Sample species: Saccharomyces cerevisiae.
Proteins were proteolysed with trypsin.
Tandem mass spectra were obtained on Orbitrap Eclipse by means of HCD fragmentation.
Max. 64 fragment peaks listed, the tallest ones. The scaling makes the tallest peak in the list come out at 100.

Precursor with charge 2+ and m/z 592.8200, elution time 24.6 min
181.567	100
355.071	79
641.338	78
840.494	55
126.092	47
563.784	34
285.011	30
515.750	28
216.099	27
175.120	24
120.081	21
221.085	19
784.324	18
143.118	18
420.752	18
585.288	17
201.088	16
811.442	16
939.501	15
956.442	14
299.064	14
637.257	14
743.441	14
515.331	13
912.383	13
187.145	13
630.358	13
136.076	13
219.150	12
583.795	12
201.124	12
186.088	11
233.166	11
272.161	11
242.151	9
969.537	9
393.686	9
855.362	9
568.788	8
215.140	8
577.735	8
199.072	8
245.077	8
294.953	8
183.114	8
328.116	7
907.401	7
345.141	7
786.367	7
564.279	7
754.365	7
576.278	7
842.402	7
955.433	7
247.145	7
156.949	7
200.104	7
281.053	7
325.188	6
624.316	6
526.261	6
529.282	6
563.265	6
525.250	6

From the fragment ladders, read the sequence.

A precursor at m/z 592.8200 with charge 2+ means a neutral mass of 1183.625 Da.

y ladder (C-terminus first), start = water + proton (19.018):
y1 175.120: +156.102 = R
y 515.331: +340.211 = residues left unassigned
y 630.358: +115.027 = D
y 743.441: +113.083 = L/I
y 840.494: +97.053 = P
y 969.537: +129.043 = E
From: last y ion; to: whole peptide (MH+); difference: 215.10 = perhaps N + T, or Q + S (order unknown)

b ions, from the N-terminus, starting at a proton (1.007):
b2 216.099: +215.092 = perhaps N + T, or Q + S (order unknown)
b3 345.141: +129.042 = E

Sequence with mass gaps: [215.092]EPLD[340.211]R. Read L as L or I.

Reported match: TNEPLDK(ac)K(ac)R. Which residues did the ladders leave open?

TN weighs 215.091, for the gap of 215.092.
K(ac)K(ac) weighs 340.211, for the gap of 340.211.
Calculated mass 1183.620 Da; observed 1183.625 Da.

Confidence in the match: fairly confident
Peaks accounted for:
Imm-K(ac)-NH3 126.092
Imm-K(ac) 143.118
y_1 175.120
b_2-NH3 199.072
b_2 216.099
b_3-NH3 328.116
b_3 345.141
y_6^2+ 420.752
y_3 515.331
y_4 630.358
y_5 743.441
y_6 840.494
y_7 969.537